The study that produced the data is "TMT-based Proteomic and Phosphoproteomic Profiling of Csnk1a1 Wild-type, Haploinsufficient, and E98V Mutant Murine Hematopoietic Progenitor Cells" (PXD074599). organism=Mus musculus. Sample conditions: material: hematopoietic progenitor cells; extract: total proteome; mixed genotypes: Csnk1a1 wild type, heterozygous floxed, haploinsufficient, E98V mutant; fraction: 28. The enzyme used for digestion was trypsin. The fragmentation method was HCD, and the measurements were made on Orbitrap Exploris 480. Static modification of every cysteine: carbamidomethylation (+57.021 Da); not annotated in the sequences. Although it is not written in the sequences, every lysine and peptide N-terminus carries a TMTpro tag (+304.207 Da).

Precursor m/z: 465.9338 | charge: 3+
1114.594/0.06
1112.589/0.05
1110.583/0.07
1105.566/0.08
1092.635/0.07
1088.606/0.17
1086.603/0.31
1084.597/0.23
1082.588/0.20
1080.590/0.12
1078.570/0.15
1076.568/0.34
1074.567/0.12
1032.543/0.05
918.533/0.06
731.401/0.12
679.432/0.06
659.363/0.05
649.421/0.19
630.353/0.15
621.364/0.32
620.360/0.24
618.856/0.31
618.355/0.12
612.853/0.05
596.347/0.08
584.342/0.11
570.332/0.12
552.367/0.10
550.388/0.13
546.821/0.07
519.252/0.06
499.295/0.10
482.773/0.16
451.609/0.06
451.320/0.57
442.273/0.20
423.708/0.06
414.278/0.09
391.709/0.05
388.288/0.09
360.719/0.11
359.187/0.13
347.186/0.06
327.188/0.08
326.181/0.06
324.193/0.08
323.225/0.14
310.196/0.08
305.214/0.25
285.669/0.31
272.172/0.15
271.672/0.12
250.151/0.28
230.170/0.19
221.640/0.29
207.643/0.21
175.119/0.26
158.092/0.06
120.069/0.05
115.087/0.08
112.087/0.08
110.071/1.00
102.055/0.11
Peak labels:
- 451.32: y1
- 550.39: y2
- 679.43: y3
- 442.27: b1
- 221.64: b1++
- 499.30: b2
- 250.15: b2++
- 570.33: b3
- 285.67: b3++
- 359.19: b4++
- 423.71: b5++
- 414.28: a1
- 102.06: immonium E
- 110.07: immonium H
- 305.21: whole tag
Candidate sequences: {"HGAM[Oxidation]EVK": "confident"}
Mods: oxidation on M4
Elemental formula: C48[13C]14H104N12[15N]4O17S
Calculated monoisotopic mass: 1394.7837 Da
Intensity explained: 37%
Cleavages seen: 6 of 6
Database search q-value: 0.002
Precursor neutral mass: 1394.780 Da